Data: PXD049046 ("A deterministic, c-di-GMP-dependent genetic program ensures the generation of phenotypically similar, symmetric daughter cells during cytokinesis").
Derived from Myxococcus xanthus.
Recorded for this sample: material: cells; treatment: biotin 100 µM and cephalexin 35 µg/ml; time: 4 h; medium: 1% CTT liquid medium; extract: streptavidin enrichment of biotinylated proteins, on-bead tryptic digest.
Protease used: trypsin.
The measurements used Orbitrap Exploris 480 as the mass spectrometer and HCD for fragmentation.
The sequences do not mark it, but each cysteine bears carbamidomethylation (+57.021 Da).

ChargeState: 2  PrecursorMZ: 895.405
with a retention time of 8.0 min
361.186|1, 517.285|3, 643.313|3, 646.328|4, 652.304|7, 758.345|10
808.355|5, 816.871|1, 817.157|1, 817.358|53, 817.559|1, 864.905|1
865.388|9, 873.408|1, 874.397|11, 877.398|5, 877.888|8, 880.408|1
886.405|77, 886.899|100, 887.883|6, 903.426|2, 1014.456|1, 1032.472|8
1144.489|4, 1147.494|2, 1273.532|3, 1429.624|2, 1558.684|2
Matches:
#1 ASGAAERDEQEEREGR, 0.99
Modified residues: none
Chemical formula: C68H112N26O31
Theoretical neutral mass: 1788.7987 Da
Measured neutral mass: 1788.795 Da
Order taken from the database: A1-E6, Q10-E11
Ions assigned: y3 361.186, y4 517.285, y5 646.328, y7 903.426, y8 1032.472, y9 1147.494, y10++ 652.304, b7 643.313, b8 758.345, b11 1144.489, b12 1273.532, b13 1429.624, b14 1558.684, b15++ 808.355, y8-H2O 1014.456, prec-H2O++ 886.405, prec-NH3++ 886.899